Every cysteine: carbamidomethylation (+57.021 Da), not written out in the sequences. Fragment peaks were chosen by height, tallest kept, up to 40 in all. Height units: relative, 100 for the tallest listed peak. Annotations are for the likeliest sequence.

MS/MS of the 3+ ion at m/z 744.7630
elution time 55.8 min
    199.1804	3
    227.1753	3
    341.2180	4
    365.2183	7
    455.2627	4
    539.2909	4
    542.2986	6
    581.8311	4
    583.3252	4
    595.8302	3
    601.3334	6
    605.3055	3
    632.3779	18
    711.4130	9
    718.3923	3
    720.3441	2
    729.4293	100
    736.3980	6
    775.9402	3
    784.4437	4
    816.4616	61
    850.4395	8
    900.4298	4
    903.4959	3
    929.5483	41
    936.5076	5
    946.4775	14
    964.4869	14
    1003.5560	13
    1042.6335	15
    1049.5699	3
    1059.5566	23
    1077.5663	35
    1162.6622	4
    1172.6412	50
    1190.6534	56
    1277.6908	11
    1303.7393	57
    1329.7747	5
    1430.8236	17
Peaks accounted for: 632.3779 = y5; 729.4293 = y6; 365.2183 = y6++; 816.4616 = y7; 929.5483 = y8; 1042.6335 = y9; 1329.7747 = y12; 1430.8236 = y13; 784.4437 = y14++; 1003.5560 = y18++; 227.1753 = b2; 341.2180 = b3; 903.4959 = b8; 1077.5663 = b10; 539.2909 = b10++; 1190.6534 = b11; 595.8302 = b11++; 1303.7393 = b12; 775.9402 = y14-NH3++; 1059.5566 = b10-H2O; 1172.6412 = b11-H2O; 199.1804 = a2; 1049.5699 = a10; 1162.6622 = a11; 455.2627 = int. LNIN; 583.3252 = int. PPFIQ
Possible identities:
1) ILNINPHTSSLIISPPFIQK [firm, 99%]
Modifications: none
Chemical formula: C104H170N26O28
Precursor neutral mass: 2231.267 Da

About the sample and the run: The protein sample was treated with trypsin for digestion. Note that the instrument was Q Exactive.